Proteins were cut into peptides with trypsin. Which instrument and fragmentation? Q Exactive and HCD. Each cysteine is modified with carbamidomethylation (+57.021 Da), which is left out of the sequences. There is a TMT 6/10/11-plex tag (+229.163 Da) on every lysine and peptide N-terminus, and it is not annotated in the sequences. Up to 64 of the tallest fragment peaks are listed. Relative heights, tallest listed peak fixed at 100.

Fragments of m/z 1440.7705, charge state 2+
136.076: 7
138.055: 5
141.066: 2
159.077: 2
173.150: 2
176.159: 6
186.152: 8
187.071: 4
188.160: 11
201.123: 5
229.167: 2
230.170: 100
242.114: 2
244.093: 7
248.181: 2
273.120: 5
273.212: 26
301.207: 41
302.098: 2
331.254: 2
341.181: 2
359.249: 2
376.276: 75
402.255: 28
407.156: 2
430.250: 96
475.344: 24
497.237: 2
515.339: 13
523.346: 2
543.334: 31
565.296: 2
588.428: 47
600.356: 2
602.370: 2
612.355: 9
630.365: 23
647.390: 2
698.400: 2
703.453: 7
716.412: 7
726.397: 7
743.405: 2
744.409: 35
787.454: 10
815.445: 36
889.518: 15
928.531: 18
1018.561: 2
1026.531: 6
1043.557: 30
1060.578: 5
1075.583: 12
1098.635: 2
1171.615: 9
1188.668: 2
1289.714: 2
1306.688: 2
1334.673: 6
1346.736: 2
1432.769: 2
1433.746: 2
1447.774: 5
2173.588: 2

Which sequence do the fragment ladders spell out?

The precursor sits at m/z 1440.7705 with charge 2+, so the neutral mass is 2879.526 Da.

From a start of water plus a proton (19.018), the y ions read from the C-terminal end:
y1 376.276: +357.258 = K(+229.16)
y2 475.344: +99.068 = V
y3 588.428: +113.084 = L/I
y4 703.453: +115.025 = D
y? 889.518: +186.065 = a mass that would fit W, or A + D, or E + G
y? 1018.561: +129.043 = E
y? 1075.583: +57.022 = G
y? 1188.668: +113.085 = L/I
y? 1289.714: +101.046 = T
y? 1346.736: +57.022 = G
y? 1447.774: +101.038 = T
Last y ion to whole peptide (MH+): 1432.76 = a gap of unknown composition

Series: b; read from: N-terminus; start: a proton (1.007):
b1 301.207: +300.200 = A with the terminal +229.16
b2 430.250: +129.043 = E
b3 543.334: +113.084 = L/I
b4 630.365: +87.031 = S
b5 744.409: +114.044 = N
b6 815.445: +71.036 = A
b7 928.531: +113.086 = L/I
b8 1043.557: +115.026 = D
b9 1171.615: +128.058 = Q
b10 1334.673: +163.058 = Y
b11 1433.746: +99.073 = V

That gives AELSNALDQYVTGTLGE[gap 186.065]DLVK; these steps do not settle the rest. Leu and Ile weigh the same, so both are written L.

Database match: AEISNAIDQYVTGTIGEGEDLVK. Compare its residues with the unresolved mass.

The gap of 186.065 is GE, calculated 186.064.
Calculated mass 2879.517 Da; observed 2879.526 Da.

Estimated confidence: confident, 99%
Fragment matches: 376.276 y1 +K, 475.344 y2 +V, 588.428 y3 +L, 703.453 y4 +D, 889.518 y6 +GE, 1018.561 y7 +E, 1075.583 y8 +G, 1188.668 y9 +I, 1289.714 y10 +T, 1346.736 y11 +G, 1447.774 y12 +T, 301.207 b1 +A, 430.250 b2 +E, 543.334 b3 +I, 630.365 b4 +S, 744.409 b5 +N, 815.445 b6 +A, 928.531 b7 +I, 1043.557 b8 +D, 1171.615 b9 +Q, 1334.673 b10 +Y, 1433.746 b11 +V, 359.249 y1-NH3, 612.355 b4-H2O, 726.397 b5-H2O, 1026.531 b8-NH3, 273.212 a1, 402.255 a2, 515.339 a3, 602.370 a4, 716.412 a5, 787.454 a6, 1306.688 a10, 141.066 internal TG-H2O, 159.077 internal TG, 187.071 internal GE, 201.123 internal IS, 244.093 internal DQ, 273.120 internal SNA, 302.098 internal GED, 407.156 internal DQY, 136.076 imm. Y, 230.170 intact tag